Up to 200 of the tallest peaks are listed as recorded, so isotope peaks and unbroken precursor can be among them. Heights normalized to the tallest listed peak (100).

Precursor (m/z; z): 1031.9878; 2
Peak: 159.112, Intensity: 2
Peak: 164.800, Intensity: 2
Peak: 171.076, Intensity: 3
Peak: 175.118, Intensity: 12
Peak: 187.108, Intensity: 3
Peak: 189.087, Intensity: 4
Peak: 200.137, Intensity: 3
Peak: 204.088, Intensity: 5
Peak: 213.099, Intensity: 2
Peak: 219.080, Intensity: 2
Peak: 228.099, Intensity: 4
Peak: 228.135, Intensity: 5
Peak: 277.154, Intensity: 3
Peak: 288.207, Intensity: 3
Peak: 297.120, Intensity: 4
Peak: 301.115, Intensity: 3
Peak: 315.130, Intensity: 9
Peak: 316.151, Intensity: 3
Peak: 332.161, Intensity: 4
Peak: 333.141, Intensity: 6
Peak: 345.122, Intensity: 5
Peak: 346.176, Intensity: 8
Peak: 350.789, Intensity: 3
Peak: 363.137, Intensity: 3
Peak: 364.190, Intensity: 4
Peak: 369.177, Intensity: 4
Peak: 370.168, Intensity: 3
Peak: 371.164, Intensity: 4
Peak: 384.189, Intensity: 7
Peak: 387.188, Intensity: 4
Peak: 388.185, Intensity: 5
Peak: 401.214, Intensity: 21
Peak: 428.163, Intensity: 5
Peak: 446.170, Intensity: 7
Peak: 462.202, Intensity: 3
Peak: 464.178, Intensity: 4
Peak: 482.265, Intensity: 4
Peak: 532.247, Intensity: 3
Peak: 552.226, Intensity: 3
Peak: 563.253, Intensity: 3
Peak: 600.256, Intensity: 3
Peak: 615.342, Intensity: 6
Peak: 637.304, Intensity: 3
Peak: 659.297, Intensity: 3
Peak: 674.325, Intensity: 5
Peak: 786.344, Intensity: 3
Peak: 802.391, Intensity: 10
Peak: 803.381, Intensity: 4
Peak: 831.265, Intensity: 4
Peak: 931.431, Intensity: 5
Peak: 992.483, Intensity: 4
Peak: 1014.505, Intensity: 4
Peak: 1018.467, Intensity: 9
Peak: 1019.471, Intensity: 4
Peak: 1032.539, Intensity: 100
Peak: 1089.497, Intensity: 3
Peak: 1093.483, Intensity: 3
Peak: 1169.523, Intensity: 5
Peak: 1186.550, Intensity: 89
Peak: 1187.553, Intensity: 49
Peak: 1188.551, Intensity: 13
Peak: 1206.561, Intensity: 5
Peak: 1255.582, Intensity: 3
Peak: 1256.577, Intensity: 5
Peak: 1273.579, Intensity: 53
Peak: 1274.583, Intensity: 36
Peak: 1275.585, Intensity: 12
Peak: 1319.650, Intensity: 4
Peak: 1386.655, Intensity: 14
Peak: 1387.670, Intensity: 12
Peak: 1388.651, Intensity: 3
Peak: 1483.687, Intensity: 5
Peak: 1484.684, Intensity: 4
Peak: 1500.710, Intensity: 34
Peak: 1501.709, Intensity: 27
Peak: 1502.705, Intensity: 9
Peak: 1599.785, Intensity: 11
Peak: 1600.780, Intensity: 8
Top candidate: TSGSMVNLSPASEQC[+57.0215]LPER - 0.99
Mass error: +7.3 ppm | Cleavages seen: 14 of 18 | Source protein: Prothrombin (F2, A0A6P9EW85) | Measured neutral mass: 2061.961 Da | Order not shown by the fragments: T1-S2, G3-S4, C15-L16, P17-E18
Explained peaks:
  175.118 y1
  401.214 y3
  674.325 y5
  802.391 y6
  931.431 y7
  1018.467 y8
  1089.497 y9
  1186.550 y10
  1273.579 y11
  637.304 y11²⁺
  1386.655 y12
  1500.710 y13
  1599.785 y14
  189.087 b2
  333.141 b4
  464.178 b5
  563.253 b6
  384.189 y3-NH3
  1169.523 y10-NH3
  1255.582 y11-H2O
  1256.577 y11-NH3
  1483.687 y13-NH3
  171.076 b2-H2O
  228.099 b3-H2O
  315.130 b4-H2O
  446.170 b5-H2O
  200.137 internal NL-CO
  219.080 internal SM
  228.135 internal NL
  1019.471 y8 iso1
  1187.553 y10 iso1
  1188.551 y10 iso2
  1274.583 y11 iso1
  1275.585 y11 iso2
  1484.684 y13-NH3 iso1
  1501.709 y13 iso1
  1502.705 y13 iso2
  1600.780 y14 iso1

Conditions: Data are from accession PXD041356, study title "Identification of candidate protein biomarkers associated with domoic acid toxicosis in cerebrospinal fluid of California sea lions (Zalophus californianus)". The sample is from Zalophus californianus. Proteomics of cerebrospinal fluid from stranded California sea lions to find candidate biomarkers of domoic acid toxicosis. Animals were grouped as acute toxicosis (n=8), chronic toxicosis (n=19) or no toxicosis (n=13), with 40 post-mortem CSF samples analysed label-free. Sample conditions: material: cerebrospinal fluid; setting: stranded animals in rehabilitation, collected post-mortem. Proteins were cut into peptides with trypsin. The instrument used was Orbitrap Fusion Lumos.